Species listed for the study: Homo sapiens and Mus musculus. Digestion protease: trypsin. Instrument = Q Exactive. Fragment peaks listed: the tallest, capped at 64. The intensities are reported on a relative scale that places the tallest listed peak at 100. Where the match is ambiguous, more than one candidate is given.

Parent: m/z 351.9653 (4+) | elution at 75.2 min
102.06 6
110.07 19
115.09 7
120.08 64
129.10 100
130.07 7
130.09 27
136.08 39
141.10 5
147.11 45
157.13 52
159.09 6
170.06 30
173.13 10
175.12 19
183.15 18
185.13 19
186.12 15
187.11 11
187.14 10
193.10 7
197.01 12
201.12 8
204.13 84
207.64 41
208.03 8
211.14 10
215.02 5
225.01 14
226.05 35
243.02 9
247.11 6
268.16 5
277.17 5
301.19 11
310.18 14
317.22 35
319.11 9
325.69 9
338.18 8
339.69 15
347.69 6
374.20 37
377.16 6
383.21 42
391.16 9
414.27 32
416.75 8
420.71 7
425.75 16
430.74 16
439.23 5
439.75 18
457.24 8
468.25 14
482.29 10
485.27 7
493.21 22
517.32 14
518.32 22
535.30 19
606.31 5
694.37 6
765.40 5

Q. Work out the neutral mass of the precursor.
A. M = (m/z − 1.00728) × 4 = 1403.832 Da.

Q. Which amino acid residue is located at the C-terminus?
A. K = lysine.

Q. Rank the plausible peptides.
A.
  ALKPMHSLIPLGK, probability 99%

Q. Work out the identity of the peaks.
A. 110.07 is Imm-H, 129.10 is y1-H2O, 130.09 is y1-NH3, 147.11 is y1, 157.13 is a2, 173.13 is int SL-CO, 183.15 is int IP-CO, 185.13 is b2, 186.12 is y2-H2O, 187.11 is y2-NH3, 201.12 is int SL, 204.13 is y2, 207.64 is y4 2+, 211.14 is int IP, 268.16 is int PLG, 317.22 is y3, 338.18 is int HSL, 339.69 is b6 2+, 374.20 is b7-H2O 2+, 383.21 is b7 2+, 414.27 is y4, 430.74 is b8-H2O 2+, 439.75 is b8 2+, 765.40 is b7